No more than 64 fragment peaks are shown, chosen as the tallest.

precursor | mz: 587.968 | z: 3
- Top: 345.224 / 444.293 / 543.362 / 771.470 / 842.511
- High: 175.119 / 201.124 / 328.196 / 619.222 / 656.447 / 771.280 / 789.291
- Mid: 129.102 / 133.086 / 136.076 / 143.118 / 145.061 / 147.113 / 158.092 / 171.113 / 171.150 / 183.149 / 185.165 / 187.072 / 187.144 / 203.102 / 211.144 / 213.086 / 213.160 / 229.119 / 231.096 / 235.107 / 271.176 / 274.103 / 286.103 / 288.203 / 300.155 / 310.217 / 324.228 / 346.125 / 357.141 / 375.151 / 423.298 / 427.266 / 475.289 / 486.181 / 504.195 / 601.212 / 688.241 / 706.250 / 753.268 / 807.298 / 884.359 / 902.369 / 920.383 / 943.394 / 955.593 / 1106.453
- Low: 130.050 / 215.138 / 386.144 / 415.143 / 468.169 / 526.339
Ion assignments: 143.118 (int. GL-CO), 145.061 (b2), 158.092 (y1-NH3), 171.113 (int. GL), 175.119 (y1), 185.165 (int. IV-CO), 187.072 (int. GE), 187.144 (int. TI-CO), 201.124 (int. DI-CO), 203.102 (int. ET-CO), 213.086 (int. ET-H2O), 213.160 (int. IV), 215.138 (int. TI), 229.119 (int. DI), 231.096 (int. ET), 271.176 (y2-NH3), 274.103 (b3), 288.203 (y2), 300.155 (int. IAD), 328.196 (y3-NH3), 345.224 (y3), 346.125 (int. TED), 357.141 (b4-H2O), 375.151 (b4), 427.266 (y4-NH3), 444.293 (y4), 486.181 (b5-H2O), 504.195 (b5), 526.339 (y5-NH3), 543.362 (y5), 601.212 (b6-H2O), 619.222 (b6), 656.447 (y6), 688.241 (b7-H2O), 706.250 (b7), 771.470 (y7), 789.291 (b8-H2O), 807.298 (b8), 842.511 (y8), 902.369 (b9-H2O), 920.383 (b9), 955.593 (y9), 1106.453 (b11)
Sequence: SGETEDSTIADIVVGLR (0.99)
Mods: none | Theoretical neutral mass: 1760.8792 Da | Share of listed intensity explained: 84% | Bonds covered: 15 of 16 | Observed mass: 1760.882 Da

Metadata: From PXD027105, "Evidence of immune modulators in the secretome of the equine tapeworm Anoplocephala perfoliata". Experimental condition: organism: Anoplocephala perfoliata; material: excretory-secretory products (culture supernatant of adult worms); medium: supplemented DMEM; time: 5 h in vitro maintenance. The peptides result from digestion with trypsin. Acquisition was done on Q Exactive HF.